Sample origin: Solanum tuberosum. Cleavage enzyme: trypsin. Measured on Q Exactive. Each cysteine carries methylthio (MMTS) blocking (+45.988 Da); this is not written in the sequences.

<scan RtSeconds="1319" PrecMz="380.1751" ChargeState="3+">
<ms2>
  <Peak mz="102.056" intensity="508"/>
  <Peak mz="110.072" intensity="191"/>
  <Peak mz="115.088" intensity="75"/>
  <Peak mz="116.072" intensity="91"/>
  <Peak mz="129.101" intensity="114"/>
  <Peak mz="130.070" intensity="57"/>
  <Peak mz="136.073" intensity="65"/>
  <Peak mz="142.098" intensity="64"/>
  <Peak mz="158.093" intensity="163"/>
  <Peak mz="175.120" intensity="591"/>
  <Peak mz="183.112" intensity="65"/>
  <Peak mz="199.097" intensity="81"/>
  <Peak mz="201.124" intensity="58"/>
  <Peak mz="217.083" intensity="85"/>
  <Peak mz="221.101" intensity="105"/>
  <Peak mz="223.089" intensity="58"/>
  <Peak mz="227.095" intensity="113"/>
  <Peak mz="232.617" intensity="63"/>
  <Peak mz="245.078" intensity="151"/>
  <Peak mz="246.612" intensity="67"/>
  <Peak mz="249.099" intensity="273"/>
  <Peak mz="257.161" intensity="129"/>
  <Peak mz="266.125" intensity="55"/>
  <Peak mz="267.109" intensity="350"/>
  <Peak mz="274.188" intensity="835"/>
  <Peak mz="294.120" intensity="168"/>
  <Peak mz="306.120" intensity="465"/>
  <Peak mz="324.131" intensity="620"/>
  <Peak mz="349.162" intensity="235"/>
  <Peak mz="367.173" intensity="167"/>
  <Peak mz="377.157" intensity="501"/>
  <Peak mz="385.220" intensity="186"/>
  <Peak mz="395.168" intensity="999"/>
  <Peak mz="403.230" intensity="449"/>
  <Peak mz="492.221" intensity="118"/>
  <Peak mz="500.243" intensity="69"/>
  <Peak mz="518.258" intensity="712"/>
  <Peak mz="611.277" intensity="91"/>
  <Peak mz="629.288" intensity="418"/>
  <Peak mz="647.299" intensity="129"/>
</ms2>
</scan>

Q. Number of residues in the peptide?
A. A total of 10 residues.

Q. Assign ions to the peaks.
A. y1 +R 175.120 | y2 +V 274.188 | y3 +E 403.230 | y4 +D 518.258 | y5 +E 647.299 | b2 +EH 267.109 | b3 +G 324.131 | b4 +A 395.168 | b5 +P 492.221 | b5^2 246.612 | y1-NH3 158.093 | y2-NH3 257.161 | y3-H2O 385.220 | y4-H2O 500.243 | y5-H2O 629.288 | b2-H2O 249.099 | b3-H2O 306.120 | b4-H2O 377.157 | a1 102.056 | a4 367.173 | internal-ED-CO 217.083 | internal-ED 245.078 | internal-HGA 266.125 | imm(H) 110.072

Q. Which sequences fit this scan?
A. {"EHGAPEDEVR": "99%"}

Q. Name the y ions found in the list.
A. y1, y2, y3, y4 and y5.